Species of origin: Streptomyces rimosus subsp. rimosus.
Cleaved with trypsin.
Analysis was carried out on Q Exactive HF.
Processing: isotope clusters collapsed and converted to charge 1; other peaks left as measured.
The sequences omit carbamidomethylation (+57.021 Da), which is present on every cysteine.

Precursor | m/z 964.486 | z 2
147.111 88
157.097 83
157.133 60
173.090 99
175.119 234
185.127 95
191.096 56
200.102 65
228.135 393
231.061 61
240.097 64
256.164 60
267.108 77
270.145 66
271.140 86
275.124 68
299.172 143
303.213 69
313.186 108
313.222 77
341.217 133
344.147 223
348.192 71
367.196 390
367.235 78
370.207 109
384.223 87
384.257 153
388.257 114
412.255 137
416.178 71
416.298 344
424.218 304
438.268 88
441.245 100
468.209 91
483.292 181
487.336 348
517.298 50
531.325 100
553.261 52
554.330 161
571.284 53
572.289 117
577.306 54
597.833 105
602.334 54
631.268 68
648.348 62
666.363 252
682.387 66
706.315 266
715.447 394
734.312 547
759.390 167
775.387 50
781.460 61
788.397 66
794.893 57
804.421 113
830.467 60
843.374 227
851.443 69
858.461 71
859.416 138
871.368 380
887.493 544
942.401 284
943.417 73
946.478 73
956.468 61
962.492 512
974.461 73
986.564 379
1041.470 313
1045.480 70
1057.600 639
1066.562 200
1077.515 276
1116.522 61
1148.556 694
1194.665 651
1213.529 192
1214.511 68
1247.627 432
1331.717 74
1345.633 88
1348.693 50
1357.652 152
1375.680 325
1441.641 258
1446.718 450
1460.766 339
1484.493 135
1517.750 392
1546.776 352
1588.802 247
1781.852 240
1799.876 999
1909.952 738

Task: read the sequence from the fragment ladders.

Taking the precursor at m/z 964.486 with its charge of 2+, we get a neutral mass of 1926.957 Da.

The y ladder begins at 19.018 (water plus a proton) and is read from the C-terminus:
y1 147.111: +128.093 = K
y2 303.213: +156.102 = R
y3 416.298: +113.085 = L/I
y4 487.336: +71.038 = A
y6 715.447: +228.111 = a gap that could be D + L/I, or E + V, or M + P
y7 830.467: +115.020 = D
y8 887.493: +57.026 = G
y9 986.564: +99.071 = V
y10 1057.600: +71.036 = A
y11 1194.665: +137.065 = H
y12 1331.717: +137.052 = H
y13 1460.766: +129.049 = E
Remaining mass between the last y ion and MH+: 467.20 = a gap, not read here

b ladder (N-terminus first), start = proton (1.007):
b ion 240.097: +239.090 = a gap, not read here
b ion 468.209: +228.112 = a gap that could be D + L/I, or E + V, or M + P
b ion 734.312: +266.103 = a gap that could be E + H
b ion 871.368: +137.056 = H
b ion 942.401: +71.033 = A
b ion 1041.470: +99.069 = V
b ion 1213.529: +172.059 = a gap that could be D + G
b ion 1441.641: +228.112 = a gap that could be D + L/I, or E + V, or M + P
b ion 1781.852: +340.211 = a gap, not read here
The last b ion falls 128.10 short of MH+ minus water, which corresponds to K

That gives [239.090 Da][228.112 Da]EHHAVGD[228.112 Da]ALRK; these steps do not settle the rest. Read L as L or I.

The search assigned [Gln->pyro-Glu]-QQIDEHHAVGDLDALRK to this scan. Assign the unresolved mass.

The gap of 239.090 is [Gln->pyro-Glu]-QQ, calculated 239.091.
The gap of 228.112 is ID, calculated 228.111.
The gap of 228.112 is LD, calculated 228.111.
Whole peptide: calculated 1926.955 Da, measured 1926.957.

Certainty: confident
Explained peaks: 1194.67 -> y11 | 1057.60 -> y10 | 734.31 -> b6 | 887.49 -> y8 | 715.45 -> y6 | 228.14 -> AVG internal | 871.37 -> b7 | 986.56 -> y9 | 487.34 -> y4 | 416.30 -> y3 | 1460.77 -> y13 | 1041.47 -> b9 | 942.40 -> b8 | 706.32 -> a6 | 1441.64 -> b13 | 666.36 -> y12^2+ | 1781.85 -> b16 | 843.37 -> a7 | 344.15 -> DLD internal | 1213.53 -> b11 | 597.83 -> y11^2+ | 468.21 -> b4 | 147.11 -> y1 | 1331.72 -> y12 | 303.21 -> y2 | 788.40 -> y14^2+ | 240.10 -> b2 | 830.47 -> y7